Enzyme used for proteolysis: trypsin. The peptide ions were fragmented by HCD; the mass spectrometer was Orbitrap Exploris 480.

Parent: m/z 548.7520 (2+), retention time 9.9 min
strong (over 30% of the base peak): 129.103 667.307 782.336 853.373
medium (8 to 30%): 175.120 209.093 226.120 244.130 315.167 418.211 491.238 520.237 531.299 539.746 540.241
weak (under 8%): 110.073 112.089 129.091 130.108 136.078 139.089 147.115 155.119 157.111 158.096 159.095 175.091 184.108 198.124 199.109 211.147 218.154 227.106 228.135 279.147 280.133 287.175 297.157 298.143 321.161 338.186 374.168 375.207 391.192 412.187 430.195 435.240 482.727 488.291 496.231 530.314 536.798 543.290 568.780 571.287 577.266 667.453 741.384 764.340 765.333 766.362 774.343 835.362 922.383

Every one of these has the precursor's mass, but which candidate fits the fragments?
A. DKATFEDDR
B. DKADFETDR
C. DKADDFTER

Option B. b and y ions matched to peaks: 7 for A, 12 for B and 9 for C.

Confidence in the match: 99%
What each peak is: [(112.089, "R-NH3 immonium"), (158.096, "y(1)-NH3"), (175.120, "y(1)"), (226.120, "b(2)-H2O"), (227.106, "b(2)-NH3"), (244.130, "b(2)"), (280.133, "b(5)-H2O^2+"), (287.175, "a(3)"), (297.157, "b(3)-H2O"), (298.143, "b(3)-NH3"), (315.167, "b(3)"), (374.168, "y(3)-NH3"), (391.192, "y(3)"), (412.187, "b(4)-H2O"), (430.195, "b(4)"), (482.727, "y(8)-NH3^2+"), (491.238, "y(8)^2+"), (520.237, "y(4)"), (539.746, "precursor-H2O^2+"), (540.241, "precursor-NH3^2+"), (577.266, "b(5)"), (667.307, "y(5)"), (782.336, "y(6)"), (835.362, "y(7)-H2O"), (853.373, "y(7)"), (922.383, "b(8)")]